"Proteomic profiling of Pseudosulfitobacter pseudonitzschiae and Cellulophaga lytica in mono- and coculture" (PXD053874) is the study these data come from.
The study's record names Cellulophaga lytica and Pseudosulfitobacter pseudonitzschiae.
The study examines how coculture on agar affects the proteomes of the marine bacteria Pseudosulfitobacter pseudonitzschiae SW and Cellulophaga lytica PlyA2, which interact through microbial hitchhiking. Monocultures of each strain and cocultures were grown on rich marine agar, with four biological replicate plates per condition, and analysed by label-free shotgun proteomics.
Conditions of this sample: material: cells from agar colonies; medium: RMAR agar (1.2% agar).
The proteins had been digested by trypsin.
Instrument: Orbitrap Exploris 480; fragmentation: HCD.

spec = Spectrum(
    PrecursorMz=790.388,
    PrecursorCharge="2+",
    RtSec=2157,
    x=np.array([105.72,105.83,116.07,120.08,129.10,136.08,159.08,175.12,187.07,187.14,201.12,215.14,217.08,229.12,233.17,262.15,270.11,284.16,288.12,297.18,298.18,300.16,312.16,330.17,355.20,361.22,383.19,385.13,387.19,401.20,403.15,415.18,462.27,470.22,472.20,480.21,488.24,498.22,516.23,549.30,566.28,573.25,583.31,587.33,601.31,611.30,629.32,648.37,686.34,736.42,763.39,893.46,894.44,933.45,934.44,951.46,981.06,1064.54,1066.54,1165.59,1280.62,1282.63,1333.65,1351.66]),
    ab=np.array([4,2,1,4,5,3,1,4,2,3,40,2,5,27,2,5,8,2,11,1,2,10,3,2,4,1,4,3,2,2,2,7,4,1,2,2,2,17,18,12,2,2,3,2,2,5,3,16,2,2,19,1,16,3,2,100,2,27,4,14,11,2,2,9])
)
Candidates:
1) DIADTIGMDVSTVSR, probability 99%
Modifications: none | Share of listed intensity explained: 87% | Protein match: RNA polymerase, sigma 54 subunit, RpoN (Celly_1832, F0RC21) | Organism: Cellulophaga lytica | Measured neutral mass: 1578.761 Da | Order taken from the database: D1-I2
Peak assignments: internal AD-CO 159.08 | y1 175.12 | internal AD 187.07 | internal TI-CO 187.14 | a2 201.12 | internal TI 215.14 | internal DT 217.08 | b2 229.12 | y2 262.15 | internal ADT-H2O 270.11 | internal ADT 288.12 | b3 300.16 | internal DTI-H2O 312.16 | internal DTI 330.17 | y3 361.22 | a4 387.19 | internal IADT 401.20 | b4 415.18 | y4 462.27 | a5 488.24 | b5-H2O 498.22 | b5 516.23 | y5 549.30 | b6-H2O 611.30 | b6 629.32 | y6 648.37 | b7 686.34 | y7 763.39 | y8 894.44 | y9-H2O 933.45 | y9-NH3 934.44 | y9 951.46 | y10 1064.54 | y11 1165.59 | y12 1280.62 | y13-H2O 1333.65 | y13 1351.66